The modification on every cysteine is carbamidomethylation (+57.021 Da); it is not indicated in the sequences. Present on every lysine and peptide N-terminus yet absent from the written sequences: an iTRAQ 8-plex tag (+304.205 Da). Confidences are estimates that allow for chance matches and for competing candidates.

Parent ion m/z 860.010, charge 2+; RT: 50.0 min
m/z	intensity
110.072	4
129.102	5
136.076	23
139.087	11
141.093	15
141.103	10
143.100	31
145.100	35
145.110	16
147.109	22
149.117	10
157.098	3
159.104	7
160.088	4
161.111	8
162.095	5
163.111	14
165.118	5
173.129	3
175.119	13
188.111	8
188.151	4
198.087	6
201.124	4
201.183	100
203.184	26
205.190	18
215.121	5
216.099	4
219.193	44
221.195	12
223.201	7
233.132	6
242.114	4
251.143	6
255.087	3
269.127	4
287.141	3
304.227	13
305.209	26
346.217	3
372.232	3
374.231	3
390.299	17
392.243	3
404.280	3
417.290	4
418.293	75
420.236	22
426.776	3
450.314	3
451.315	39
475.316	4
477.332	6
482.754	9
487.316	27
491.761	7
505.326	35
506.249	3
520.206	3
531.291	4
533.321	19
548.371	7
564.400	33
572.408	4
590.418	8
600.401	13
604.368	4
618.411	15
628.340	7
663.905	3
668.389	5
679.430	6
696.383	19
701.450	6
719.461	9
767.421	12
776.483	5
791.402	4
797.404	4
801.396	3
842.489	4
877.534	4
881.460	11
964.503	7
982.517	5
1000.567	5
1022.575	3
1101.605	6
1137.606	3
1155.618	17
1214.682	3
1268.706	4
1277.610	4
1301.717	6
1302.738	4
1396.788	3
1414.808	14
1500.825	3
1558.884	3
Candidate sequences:
1. LSITGTYDLK - very strong, 99%
Chemical formula: C64[13C]14H131N17[15N]2O23
Monoisotopic mass: 1718.0076 Da
Matched intensity: 36%
Protein: Alpha-1-antitrypsin (SERPINA1, P01009)
Protein positions: 315-324
Measured neutral mass: 1718.005 Da
Assigned peaks:
| m/z | ion |
|---|---|
| 451.315 | y(1) |
| 564.400 | y(2) |
| 679.430 | y(3) |
| 842.489 | y(4) |
| 1000.567 | y(6) |
| 1101.605 | y(7) |
| 1214.682 | y(8) |
| 1301.717 | y(9) |
| 418.293 | b(1) |
| 505.326 | b(2) |
| 618.411 | b(3) |
| 719.461 | b(4) |
| 776.483 | b(5) |
| 877.534 | b(6) |
| 1155.618 | b(8) |
| 1268.706 | b(9) |
| 487.316 | b(2)-H2O |
| 600.401 | b(3)-H2O |
| 701.450 | b(4)-H2O |
| 1022.575 | b(7)-H2O |
| 1137.606 | b(8)-H2O |
| 390.299 | a(1) |
| 477.332 | a(2) |
| 590.418 | a(3) |
| 136.076 | imm Y |
| 305.209 | intact tag |

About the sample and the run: The sample was prepared from Homo sapiens. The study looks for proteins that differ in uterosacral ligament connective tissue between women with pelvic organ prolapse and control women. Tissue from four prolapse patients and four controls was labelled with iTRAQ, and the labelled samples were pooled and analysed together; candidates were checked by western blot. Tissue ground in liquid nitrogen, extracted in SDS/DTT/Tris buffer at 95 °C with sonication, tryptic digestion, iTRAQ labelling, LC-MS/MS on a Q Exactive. Sample conditions: material: uterosacral ligament connective tissue. Protease: trypsin. Spectra were acquired on Q Exactive.